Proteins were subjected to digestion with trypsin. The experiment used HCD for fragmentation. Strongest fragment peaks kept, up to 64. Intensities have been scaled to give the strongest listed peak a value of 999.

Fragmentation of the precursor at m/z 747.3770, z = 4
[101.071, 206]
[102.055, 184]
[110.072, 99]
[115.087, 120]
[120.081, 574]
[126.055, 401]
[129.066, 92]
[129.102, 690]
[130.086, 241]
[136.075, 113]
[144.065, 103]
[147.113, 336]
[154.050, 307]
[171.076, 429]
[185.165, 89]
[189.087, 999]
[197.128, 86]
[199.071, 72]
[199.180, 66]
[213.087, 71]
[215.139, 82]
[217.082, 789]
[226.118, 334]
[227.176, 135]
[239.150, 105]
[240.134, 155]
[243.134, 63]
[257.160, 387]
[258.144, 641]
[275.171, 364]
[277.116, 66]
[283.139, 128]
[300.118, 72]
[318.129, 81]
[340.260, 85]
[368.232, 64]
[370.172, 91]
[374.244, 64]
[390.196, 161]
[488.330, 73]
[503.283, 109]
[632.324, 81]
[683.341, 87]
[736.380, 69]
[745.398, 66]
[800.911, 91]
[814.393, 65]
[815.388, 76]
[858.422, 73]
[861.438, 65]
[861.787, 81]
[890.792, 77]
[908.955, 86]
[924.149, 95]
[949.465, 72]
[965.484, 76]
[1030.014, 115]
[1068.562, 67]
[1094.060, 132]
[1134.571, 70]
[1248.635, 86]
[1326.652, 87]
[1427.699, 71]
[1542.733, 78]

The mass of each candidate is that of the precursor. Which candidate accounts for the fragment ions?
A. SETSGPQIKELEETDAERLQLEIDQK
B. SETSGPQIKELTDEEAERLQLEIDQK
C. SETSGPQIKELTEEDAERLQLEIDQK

It is B, SETSGPQIKELTDEEAERLQLEIDQK.

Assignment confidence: confident, 99%
Assigned peaks:
mz,ion
101.071,Q immonium
102.055,E immonium
129.102,y1-18
130.086,y1-17
147.113,y1
189.087,a2
197.128,internal LT-18
199.071,b2-18
215.139,internal LT
217.082,b2
226.118,internal PQ
243.134,internal EL
257.160,y2-18
258.144,y2-17
275.171,y2
283.139,internal GPQ
300.118,b3-18
318.129,b3
370.172,internal SGPQ
390.196,y3
503.283,y4
632.324,y5
736.380,y12(2+)
745.398,y6
800.911,y13(2+)
858.422,y14(2+)
861.438,y22(3+)
908.955,y15(2+)
924.149,y24(3+)
965.484,y16(2+)
1030.014,y17(2+)
1094.060,y18(2+)
1326.652,y23-17(2+)